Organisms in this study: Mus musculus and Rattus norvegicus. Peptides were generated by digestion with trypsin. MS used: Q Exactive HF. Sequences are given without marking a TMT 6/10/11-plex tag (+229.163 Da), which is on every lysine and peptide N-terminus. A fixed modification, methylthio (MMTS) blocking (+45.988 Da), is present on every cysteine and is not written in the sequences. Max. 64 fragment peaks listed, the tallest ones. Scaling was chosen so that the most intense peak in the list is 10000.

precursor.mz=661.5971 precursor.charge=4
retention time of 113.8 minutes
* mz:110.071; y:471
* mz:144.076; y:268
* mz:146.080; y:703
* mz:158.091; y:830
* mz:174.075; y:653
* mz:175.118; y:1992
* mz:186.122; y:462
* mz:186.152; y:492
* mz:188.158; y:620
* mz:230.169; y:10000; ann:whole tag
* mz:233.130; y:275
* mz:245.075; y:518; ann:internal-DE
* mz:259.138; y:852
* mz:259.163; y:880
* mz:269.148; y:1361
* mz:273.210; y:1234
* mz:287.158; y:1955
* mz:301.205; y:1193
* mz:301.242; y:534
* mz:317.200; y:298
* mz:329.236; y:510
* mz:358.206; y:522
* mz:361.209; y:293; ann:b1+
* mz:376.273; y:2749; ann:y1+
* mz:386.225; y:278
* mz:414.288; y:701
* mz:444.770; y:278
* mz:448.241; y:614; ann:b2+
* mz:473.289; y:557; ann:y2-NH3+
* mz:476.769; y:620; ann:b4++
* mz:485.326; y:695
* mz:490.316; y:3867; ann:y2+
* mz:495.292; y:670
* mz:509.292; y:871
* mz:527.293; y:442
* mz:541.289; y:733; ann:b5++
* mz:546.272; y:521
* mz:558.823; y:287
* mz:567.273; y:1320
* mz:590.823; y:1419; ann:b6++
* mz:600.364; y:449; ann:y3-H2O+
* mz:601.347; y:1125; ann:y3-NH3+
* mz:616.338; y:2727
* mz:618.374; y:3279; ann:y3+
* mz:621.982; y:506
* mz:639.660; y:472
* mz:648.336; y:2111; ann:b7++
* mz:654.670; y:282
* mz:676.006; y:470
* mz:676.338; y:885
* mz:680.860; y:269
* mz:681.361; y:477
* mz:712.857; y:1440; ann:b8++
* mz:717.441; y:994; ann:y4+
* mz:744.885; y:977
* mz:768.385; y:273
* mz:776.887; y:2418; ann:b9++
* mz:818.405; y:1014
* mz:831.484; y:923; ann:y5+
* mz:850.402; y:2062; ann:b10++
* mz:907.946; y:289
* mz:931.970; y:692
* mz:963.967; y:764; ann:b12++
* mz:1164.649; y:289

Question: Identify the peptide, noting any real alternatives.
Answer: {"MSM(+15.99)KEVDEQM(+15.99)LNVQNK": "very high"}

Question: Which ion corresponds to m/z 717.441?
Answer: The peak at m/z 717.441 is assigned to y4+, which represents the last 4 residues (VQNK), charge 1+.

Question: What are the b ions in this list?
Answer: b1, b2, b4, b5, b6, b7, b8, b9, b10 and b12.